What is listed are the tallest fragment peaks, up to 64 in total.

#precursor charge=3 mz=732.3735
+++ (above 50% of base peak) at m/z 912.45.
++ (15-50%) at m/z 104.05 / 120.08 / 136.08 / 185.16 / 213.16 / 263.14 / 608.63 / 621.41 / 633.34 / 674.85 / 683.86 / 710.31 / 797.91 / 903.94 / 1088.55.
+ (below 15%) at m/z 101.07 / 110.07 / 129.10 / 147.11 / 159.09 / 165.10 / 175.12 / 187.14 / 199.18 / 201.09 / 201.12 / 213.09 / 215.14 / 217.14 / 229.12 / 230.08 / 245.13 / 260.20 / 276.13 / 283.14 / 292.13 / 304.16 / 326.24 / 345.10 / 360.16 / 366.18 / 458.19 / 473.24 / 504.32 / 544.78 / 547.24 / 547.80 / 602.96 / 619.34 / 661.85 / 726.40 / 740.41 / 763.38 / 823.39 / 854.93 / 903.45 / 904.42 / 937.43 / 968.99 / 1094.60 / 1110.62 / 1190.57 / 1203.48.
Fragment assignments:
101.07  Imm-Q
136.08  Imm-Y
175.12  y1
185.16  a2
213.16  b2
304.16  y2
326.24  b3
710.31  y5
823.39  y6
937.43  y7
Match: LVLLGDEVYQQNIYQDER - good
Mods: none
Formula: C97H151N25O33
Calculated monoisotopic mass: 2194.0906 Da
Matched intensity: 17%
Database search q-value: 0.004
Order taken from the database: L1-V2, L4-Q11, Y14-D16

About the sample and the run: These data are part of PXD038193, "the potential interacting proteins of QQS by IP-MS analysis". Biological source: Arabidopsis thaliana. Experimental condition: material: anthers; time: flower stage 12-15; genotype: QQS overexpression (35S:QQS-Flag); extract: anti-FLAG immunoprecipitation. The digesting enzyme was trypsin. MS2 spectra: HCD, acquired on LTQ.